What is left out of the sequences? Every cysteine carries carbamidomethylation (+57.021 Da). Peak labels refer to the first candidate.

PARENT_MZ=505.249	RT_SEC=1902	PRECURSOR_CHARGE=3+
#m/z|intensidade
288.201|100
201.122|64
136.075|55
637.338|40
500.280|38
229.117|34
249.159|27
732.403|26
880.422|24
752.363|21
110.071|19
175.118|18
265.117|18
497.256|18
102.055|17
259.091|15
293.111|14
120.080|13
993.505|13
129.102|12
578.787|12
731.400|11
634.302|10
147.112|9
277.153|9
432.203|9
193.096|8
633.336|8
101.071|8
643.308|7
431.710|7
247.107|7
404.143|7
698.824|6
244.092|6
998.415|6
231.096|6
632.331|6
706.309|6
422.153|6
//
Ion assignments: 175.12 [y1 +R], 288.20 [y2 +L], 500.28 [y4 +PD], 637.34 [y5 +H], 752.36 [y6 +D], 880.42 [y7 +Q], 993.51 [y8 +L], 497.26 [y8++], 578.79 [y9++ +Y], 643.31 [y10++ +E], 229.12 [b2 +VE], 634.30 [b5 +EYL], 431.71 [y7-H2O++], 432.20 [y7-NH3++], 698.82 [y11-H2O++], 201.12 [a2], 231.10 [internal-EE-CO], 244.09 [internal-QD], 249.16 [internal-YL-CO], 259.09 [internal-EE], 265.12 [internal-EY-CO], 277.15 [internal-YL], 293.11 [internal-EY], 404.14 [internal-EEY-H2O], 422.15 [internal-EEY], 101.07 [immonium Q], 102.06 [immonium E], 110.07 [immonium H], 136.08 [immonium Y]
Top candidate: VEEYLQDHPDLR - very high, 99%
Modifications: none; Calculated monoisotopic mass: 1512.7209 Da; Intensity explained: 85%; Cleavages seen: 9 of 11; Observed mass: 1512.725 Da; Cleavage: one end was not made by the enzyme; Order not fixed by the main ion series: V1-E2, P9-D10

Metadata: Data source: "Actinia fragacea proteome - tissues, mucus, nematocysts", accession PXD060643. This one is from Actinia fragacea. Sample details: extract: SDT buffer protein extract, trypsin digest. The protease here was trypsin. Note that the instrument was Q Exactive HF.